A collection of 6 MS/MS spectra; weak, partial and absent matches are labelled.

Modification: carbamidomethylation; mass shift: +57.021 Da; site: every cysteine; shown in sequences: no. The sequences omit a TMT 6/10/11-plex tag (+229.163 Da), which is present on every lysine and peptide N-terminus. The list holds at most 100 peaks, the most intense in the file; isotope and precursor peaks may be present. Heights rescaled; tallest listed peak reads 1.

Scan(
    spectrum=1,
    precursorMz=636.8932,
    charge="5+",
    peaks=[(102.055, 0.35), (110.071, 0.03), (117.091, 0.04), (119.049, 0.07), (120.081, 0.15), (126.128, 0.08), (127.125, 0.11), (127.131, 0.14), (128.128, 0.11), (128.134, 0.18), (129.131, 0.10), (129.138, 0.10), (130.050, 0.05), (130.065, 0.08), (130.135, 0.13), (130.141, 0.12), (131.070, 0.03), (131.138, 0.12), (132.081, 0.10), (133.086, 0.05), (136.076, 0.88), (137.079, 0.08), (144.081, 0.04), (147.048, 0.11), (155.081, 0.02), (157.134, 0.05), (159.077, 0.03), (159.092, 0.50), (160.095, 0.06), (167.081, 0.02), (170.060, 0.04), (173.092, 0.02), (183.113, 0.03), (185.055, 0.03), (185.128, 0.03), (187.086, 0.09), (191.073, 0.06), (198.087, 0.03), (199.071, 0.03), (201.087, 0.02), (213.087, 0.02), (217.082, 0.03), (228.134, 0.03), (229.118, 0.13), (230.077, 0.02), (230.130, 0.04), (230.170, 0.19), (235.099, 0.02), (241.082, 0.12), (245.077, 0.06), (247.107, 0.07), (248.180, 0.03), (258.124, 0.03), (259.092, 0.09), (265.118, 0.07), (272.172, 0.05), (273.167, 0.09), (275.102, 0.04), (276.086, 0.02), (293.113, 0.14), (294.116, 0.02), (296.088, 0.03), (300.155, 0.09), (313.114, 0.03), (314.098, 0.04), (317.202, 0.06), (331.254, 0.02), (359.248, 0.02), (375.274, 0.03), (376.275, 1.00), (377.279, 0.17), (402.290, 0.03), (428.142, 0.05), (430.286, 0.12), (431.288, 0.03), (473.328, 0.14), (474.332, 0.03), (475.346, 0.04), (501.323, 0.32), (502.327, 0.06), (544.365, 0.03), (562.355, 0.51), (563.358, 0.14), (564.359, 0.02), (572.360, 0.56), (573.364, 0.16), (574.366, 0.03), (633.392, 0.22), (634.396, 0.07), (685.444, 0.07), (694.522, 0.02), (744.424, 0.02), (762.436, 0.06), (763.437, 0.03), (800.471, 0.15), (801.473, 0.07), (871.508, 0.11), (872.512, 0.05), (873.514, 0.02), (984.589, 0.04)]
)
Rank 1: no peptide assigned
Neutral mass: 3179.430 Da

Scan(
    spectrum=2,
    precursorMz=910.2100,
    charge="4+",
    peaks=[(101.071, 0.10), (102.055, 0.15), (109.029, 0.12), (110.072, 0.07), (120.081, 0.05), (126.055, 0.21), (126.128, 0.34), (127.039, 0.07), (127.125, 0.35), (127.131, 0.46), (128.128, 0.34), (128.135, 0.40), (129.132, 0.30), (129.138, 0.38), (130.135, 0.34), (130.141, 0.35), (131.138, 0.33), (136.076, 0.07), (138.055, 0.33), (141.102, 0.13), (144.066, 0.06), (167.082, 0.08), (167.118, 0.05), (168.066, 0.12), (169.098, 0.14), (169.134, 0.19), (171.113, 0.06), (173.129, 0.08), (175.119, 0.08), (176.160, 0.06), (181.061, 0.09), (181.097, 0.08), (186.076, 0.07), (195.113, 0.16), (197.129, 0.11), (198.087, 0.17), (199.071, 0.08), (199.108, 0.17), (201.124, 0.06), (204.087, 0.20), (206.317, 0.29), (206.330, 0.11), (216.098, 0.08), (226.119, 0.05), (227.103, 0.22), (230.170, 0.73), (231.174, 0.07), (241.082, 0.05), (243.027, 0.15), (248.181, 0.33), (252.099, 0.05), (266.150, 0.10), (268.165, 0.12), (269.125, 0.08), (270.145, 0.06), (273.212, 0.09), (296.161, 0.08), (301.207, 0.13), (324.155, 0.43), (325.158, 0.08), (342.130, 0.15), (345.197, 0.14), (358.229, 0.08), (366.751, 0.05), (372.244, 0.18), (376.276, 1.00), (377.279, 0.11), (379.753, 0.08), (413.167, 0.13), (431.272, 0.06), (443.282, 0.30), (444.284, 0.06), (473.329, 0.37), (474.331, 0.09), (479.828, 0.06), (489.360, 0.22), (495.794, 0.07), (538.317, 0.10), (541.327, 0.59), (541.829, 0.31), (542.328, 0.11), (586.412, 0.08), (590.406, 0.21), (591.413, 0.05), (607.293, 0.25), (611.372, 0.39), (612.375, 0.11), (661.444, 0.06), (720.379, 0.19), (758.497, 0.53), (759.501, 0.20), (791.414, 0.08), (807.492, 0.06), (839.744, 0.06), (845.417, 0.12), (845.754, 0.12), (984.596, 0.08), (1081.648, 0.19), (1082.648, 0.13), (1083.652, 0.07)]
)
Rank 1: no peptide assigned
Neutral mass: 3636.811 Da

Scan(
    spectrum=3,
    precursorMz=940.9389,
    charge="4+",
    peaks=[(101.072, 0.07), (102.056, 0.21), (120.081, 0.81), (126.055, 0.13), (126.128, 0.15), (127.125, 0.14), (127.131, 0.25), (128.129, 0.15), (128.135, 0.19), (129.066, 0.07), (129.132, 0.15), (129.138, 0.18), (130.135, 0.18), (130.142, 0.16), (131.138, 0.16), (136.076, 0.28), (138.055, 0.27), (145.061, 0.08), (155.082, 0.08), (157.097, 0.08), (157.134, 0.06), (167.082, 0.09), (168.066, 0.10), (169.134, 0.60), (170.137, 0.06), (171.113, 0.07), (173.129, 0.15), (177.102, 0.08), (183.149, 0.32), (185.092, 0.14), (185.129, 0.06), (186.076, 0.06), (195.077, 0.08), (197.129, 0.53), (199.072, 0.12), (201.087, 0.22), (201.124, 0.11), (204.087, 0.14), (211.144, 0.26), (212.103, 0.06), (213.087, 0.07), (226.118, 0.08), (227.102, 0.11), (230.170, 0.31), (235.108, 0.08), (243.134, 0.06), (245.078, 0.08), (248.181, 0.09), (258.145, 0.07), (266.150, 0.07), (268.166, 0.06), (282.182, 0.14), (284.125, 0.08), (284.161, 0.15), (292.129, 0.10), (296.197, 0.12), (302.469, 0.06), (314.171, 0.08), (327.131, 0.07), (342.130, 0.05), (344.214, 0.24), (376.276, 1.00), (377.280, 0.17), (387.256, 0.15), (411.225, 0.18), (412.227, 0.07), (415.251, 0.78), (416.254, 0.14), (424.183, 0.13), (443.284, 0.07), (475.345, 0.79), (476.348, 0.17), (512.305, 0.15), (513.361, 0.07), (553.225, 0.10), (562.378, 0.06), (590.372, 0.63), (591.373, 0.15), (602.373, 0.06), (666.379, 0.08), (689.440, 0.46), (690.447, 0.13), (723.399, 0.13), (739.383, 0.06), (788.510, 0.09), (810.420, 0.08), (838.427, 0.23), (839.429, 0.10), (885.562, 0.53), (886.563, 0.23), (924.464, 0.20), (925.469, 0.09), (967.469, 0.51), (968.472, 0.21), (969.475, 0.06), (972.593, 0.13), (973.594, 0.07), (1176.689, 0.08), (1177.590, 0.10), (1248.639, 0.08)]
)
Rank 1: no confident match
Neutral mass: 3759.726 Da

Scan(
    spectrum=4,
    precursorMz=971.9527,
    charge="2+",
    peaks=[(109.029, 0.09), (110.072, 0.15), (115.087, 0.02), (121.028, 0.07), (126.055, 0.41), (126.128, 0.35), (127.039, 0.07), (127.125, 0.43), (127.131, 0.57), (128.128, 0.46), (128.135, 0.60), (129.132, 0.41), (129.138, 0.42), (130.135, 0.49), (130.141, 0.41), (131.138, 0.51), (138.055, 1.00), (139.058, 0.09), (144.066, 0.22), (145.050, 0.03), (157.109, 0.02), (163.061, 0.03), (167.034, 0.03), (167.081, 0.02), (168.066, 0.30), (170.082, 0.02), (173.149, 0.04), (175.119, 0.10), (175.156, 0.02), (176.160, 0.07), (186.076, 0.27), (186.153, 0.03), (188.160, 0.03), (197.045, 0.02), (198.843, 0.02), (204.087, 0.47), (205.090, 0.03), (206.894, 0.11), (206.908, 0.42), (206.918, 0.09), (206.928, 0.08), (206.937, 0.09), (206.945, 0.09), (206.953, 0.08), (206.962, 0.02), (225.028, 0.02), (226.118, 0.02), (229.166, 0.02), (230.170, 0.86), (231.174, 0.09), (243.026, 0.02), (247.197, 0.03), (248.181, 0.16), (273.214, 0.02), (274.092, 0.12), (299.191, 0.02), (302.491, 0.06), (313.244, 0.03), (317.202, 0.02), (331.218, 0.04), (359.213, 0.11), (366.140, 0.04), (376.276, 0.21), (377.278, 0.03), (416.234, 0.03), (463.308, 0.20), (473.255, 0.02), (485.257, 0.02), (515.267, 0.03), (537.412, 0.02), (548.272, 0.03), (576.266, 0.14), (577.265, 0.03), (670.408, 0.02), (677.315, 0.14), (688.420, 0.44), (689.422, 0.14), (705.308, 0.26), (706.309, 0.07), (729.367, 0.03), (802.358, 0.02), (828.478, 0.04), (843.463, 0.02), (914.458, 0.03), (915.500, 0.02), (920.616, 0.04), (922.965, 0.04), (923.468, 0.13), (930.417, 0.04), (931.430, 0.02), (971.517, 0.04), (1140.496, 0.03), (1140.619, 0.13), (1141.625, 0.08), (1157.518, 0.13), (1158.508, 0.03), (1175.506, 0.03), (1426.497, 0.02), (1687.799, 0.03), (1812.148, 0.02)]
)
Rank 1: EGCEPQSAS[Phospho]PQSK [very likely] or EGCEPQS[Phospho]ASPQSK [long shot]
Mods: phosphorylation on S9
Neutral mass: 1941.891 Da
Order not shown by the fragments: S7-S9, P10-Q11
Peak identities for the first candidate:
126.13 → reporter
127.13 → reporter
127.13 → reporter
128.13 → reporter
128.14 → reporter
129.13 → reporter
129.14 → reporter
130.14 → reporter
130.14 → reporter
131.14 → reporter
230.17 → intact tag
231.17 → intact tag iso1
331.22 → a1
359.21 → b1
376.28 → y1
377.28 → y1 iso1
416.23 → b2
463.31 → y2
548.27 → a3
576.27 → b3
577.27 → b3 iso1
670.41 → y4-H2O
677.32 → a4
688.42 → y4
689.42 → y4 iso1
705.31 → b4
706.31 → b4 iso1
802.36 → b5
828.48 → y6-H3PO4
922.97 → p-H3PO4^2
930.42 → b6
931.43 → b6 iso1
1140.62 → y9-H3PO4
1141.63 → y9-H3PO4 iso1
1157.52 → b9-H3PO4
1158.51 → b9-H3PO4 iso1

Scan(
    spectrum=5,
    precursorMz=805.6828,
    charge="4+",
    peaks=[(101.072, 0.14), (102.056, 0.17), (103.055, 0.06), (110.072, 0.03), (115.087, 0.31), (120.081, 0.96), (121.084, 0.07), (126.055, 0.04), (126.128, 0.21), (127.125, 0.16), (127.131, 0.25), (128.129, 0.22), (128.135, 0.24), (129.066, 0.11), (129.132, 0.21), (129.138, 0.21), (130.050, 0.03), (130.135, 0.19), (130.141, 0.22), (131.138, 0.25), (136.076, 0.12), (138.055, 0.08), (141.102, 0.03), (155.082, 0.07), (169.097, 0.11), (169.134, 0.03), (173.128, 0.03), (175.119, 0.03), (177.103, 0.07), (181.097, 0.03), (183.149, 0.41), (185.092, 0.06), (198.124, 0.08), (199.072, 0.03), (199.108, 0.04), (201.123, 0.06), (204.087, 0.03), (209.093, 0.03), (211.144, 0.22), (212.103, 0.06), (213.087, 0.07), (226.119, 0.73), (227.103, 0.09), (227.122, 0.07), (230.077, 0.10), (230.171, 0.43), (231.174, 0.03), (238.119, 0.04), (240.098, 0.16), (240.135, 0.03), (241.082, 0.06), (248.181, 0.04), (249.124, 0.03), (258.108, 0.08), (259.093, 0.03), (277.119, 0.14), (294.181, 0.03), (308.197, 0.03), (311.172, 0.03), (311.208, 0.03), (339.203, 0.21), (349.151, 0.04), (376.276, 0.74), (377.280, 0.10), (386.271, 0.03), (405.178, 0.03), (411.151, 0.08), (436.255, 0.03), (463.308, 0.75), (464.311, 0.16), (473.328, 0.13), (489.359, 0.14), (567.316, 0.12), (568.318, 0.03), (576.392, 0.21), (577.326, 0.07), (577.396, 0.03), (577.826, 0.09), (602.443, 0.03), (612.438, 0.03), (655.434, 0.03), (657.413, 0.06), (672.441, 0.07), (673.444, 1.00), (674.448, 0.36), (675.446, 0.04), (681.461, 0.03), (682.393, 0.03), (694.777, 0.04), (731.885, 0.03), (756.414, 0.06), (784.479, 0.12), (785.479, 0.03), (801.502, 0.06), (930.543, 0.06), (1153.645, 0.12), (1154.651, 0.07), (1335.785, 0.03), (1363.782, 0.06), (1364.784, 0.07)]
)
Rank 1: no reliable match
Neutral mass: 3218.702 Da

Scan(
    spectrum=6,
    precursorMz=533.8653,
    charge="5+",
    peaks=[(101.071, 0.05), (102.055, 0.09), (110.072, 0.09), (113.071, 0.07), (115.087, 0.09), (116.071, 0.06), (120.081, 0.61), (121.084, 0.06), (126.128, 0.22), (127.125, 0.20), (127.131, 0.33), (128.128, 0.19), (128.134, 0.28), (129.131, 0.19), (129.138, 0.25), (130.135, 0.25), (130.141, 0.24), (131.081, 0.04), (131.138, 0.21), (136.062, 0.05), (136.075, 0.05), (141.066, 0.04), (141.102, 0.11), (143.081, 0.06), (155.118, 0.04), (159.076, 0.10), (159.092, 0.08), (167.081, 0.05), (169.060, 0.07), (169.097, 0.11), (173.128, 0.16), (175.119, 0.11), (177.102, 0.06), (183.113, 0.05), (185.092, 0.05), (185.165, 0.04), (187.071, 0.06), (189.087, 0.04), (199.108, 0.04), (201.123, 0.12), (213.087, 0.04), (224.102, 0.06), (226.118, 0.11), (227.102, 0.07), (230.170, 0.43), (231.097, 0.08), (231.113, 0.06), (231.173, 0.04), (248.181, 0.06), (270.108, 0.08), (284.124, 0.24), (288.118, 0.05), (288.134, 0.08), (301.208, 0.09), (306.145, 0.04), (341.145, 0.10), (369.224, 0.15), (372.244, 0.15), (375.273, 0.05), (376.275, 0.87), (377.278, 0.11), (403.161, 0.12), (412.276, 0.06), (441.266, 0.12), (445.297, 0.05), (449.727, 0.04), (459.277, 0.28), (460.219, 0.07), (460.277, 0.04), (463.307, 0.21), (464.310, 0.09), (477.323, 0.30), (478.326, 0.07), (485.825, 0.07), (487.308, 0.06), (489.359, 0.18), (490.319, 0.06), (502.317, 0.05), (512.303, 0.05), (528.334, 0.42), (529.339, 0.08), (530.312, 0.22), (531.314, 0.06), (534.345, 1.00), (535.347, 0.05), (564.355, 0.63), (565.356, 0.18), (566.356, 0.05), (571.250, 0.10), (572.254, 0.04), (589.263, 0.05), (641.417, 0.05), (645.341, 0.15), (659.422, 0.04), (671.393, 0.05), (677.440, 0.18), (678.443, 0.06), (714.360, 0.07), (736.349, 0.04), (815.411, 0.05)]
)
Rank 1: AASADS[Phospho]TTEGTPADGFTVLSTK [long shot] or AASADSTTEGT[Phospho]PADGFTVLSTK [long shot] or AASADST[Phospho]TEGTPADGFTVLSTK [long shot] or AASADSTT[Phospho]EGTPADGFTVLSTK [long shot]
Neutral mass: 2664.290 Da
Peak identities for the first candidate:
102.06 → imm. E
120.08 → imm. F
121.08 → imm. F iso1
126.13 → reporter
127.13 → reporter
127.13 → reporter
128.13 → reporter
128.13 → reporter
129.13 → reporter
129.14 → reporter
130.14 → reporter
130.14 → reporter
131.14 → reporter
230.17 → intact tag
231.17 → intact tag iso1
270.11 → internal TEG-H2O
284.12 → internal PAD
288.12 → internal TEG
288.13 → internal GFT-H2O
301.21 → b1
306.15 → internal GFT
341.15 → internal PADG
372.24 → b2
376.28 → y1
377.28 → y1 iso1
441.27 → b3-H2O
459.28 → b3
460.28 → b3 iso1
477.32 → y2
478.33 → y2 iso1
502.32 → a4
512.30 → b4-H2O
530.31 → b4
531.31 → b4 iso1
564.36 → y3
565.36 → y3 iso1
566.36 → y3 iso2
589.26 → internal PADGFT
645.34 → b5
659.42 → y4-H2O
677.44 → y4
678.44 → y4 iso1
714.36 → b6-H3PO4
815.41 → b7-H3PO4

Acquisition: Derived from Homo sapiens. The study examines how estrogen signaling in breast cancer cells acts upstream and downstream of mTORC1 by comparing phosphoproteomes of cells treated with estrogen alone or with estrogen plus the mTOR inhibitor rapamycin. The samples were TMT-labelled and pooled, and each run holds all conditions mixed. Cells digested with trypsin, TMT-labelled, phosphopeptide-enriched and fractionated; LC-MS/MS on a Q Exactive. Note that the instrument was Q Exactive.